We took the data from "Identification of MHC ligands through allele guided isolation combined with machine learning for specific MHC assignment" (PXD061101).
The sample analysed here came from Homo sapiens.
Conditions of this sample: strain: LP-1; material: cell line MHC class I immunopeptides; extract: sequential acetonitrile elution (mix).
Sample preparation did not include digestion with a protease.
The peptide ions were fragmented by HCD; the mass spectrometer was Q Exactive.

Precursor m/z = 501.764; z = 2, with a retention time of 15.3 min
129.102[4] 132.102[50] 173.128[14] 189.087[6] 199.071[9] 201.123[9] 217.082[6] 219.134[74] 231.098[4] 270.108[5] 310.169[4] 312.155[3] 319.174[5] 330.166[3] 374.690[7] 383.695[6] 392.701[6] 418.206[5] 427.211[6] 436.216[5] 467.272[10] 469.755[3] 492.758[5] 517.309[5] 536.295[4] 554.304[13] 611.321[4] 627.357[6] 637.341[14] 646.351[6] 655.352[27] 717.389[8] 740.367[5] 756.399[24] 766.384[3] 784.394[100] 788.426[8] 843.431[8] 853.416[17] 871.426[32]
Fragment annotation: y1 132.102; y2 219.134; b5 467.272; b6 554.304; b7 655.352; b8 784.394; b8(2+) 392.701; b9 871.426; b9(2+) 436.216; y2-18 201.123; y3-18 330.166; b6-18 536.295; b7-18 637.341; b7-18(2+) 319.174; b8-18 766.384; b8-18(2+) 383.695; b9-18 853.416; b9-18(2+) 427.211; a7 627.357; a8 756.399; a9 843.431; p-18(2+) 492.758; int(ST) 189.087; int(ES-18) 199.071; int(ES) 217.082; int(TE) 231.098
Best match: APRAASTESL
Probability: 99%
Share of listed intensity explained: 85%; Species: Homo sapiens; Observed mass: 1001.513 Da; Stretches of unproven order: A1-A5